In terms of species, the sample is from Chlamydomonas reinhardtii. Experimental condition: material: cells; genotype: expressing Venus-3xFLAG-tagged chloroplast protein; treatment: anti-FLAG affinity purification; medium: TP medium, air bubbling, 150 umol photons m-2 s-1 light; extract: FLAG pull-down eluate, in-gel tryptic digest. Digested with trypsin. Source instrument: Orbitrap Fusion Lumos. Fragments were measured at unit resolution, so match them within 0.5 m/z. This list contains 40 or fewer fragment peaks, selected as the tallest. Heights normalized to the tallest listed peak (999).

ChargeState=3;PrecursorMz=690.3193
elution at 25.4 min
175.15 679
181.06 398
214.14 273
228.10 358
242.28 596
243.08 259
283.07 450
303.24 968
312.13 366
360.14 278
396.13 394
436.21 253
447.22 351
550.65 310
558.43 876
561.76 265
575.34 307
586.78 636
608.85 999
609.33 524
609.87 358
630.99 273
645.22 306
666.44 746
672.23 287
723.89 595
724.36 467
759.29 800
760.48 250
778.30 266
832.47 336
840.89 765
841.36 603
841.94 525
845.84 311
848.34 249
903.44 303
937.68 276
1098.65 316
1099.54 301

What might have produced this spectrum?
AGLM[+15.9949]YADDTPVEAMREQR
P(correct): 99%

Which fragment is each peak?
175.15: y1, 214.14: a3, 242.28: b3, 303.24: y2, 360.14: y5²⁺, 558.43: y9²⁺, 608.85: y10²⁺, 666.44: y11²⁺, 723.89: y12²⁺, 759.29: y13²⁺, 840.89: y14²⁺

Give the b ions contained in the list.
b3.

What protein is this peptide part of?
glutamate--tRNA ligase (CHLRE_11g467547v5, A8JF35), residues 322 to 339.

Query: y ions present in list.
y1, y2, y5, y9, y10, y11, y12, y13 and y14.

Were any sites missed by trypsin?
The sequence shows 1: after R15.